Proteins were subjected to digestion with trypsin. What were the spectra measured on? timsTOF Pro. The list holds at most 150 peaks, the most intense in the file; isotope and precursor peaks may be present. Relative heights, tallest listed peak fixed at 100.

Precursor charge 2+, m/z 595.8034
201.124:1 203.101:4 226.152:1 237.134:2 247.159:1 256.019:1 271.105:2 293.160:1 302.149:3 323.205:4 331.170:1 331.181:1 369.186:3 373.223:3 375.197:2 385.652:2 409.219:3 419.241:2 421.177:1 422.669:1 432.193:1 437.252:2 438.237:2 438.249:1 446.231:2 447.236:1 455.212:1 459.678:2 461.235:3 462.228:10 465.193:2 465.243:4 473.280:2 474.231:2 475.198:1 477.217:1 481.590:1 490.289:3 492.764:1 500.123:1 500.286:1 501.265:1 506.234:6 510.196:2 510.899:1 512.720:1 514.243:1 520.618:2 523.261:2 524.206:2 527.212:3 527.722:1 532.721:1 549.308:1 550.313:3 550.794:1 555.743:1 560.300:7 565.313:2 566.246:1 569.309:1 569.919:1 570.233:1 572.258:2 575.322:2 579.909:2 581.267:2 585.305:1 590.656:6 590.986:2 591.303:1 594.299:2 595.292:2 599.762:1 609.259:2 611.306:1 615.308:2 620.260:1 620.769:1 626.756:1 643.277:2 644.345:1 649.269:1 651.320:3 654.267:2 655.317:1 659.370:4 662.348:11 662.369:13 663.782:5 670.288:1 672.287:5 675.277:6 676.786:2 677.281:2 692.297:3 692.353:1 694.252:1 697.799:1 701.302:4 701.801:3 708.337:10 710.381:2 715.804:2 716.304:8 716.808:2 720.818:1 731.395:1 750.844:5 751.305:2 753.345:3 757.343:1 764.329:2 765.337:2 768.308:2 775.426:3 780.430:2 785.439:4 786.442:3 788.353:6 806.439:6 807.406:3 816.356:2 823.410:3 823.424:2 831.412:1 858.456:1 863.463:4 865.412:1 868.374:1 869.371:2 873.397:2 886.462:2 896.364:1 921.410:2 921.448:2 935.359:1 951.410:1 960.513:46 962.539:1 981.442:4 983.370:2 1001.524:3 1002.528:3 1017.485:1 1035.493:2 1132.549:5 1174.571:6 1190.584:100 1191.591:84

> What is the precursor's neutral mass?
The m/z less the proton mass (1.00728), all multiplied by 2, is 1189.592 Da.

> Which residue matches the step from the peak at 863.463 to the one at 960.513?
With a residue mass of 97.053, proline (P) matches the gap of 97.050.

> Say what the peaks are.
y5 461.235, y6 560.300, y7 659.370, y8 806.439, y9 863.463, y10 960.513, a2 203.101

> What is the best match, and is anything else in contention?
  TEPGFVVDAAGK, near certain
Looks chimeric with: EVVHPPKPELSLSEAR, 3+, precursor 596.66. Ions: y3 375.197, y4 462.228, b4 465.243, y6 662.348, y7 775.426, y9 1001.524